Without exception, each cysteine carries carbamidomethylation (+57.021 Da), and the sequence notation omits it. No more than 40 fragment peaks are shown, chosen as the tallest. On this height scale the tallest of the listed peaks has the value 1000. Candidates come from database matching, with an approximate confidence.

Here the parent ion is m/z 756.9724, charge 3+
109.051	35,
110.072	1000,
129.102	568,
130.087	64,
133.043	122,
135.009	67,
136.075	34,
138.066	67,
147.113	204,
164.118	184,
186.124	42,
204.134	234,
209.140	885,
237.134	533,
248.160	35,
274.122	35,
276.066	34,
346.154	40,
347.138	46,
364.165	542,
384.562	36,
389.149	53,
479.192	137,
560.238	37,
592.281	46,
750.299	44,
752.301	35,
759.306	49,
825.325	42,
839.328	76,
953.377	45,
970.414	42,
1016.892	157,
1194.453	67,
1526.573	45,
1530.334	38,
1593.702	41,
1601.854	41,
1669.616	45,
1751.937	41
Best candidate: HVSNCRNCECLSCIDCGK
P(correct): 0.90
Modifications: only the fixed ones; Molecular formula: C85H141N31O32S5; Monoisotopic mass: 2267.8962 Da; Precursor mass error: -0.4 ppm; Matched intensity: 83%; Bonds covered: 7 of 17; Organism: Mus musculus
Ion assignments: imm. H 110.072; y1-H2O 129.102; y1-NH3 130.087; imm. C(cam) 133.043; y1 147.113; y2-H2O 186.124; y2 204.134; a2 209.140; b2 237.134; internal CL 274.122; internal DC 276.066; y3-H2O 346.154; y3-NH3 347.138; y3 364.165; internal CID 389.149; y4 479.192; y5 592.281; b12-H2O 2+ 750.299; y6 752.301; b12 2+ 759.306; b15 2+ 953.377; y16 2+ 1016.892

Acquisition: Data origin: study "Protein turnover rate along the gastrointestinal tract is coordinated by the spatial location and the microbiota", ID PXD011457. Sample organism: Mus musculus. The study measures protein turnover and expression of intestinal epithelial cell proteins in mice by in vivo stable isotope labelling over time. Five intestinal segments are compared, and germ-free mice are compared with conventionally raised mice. Sample conditions: fraction: SAX fraction pH 11. The protease used was trypsin. How were the ions fragmented? By HCD.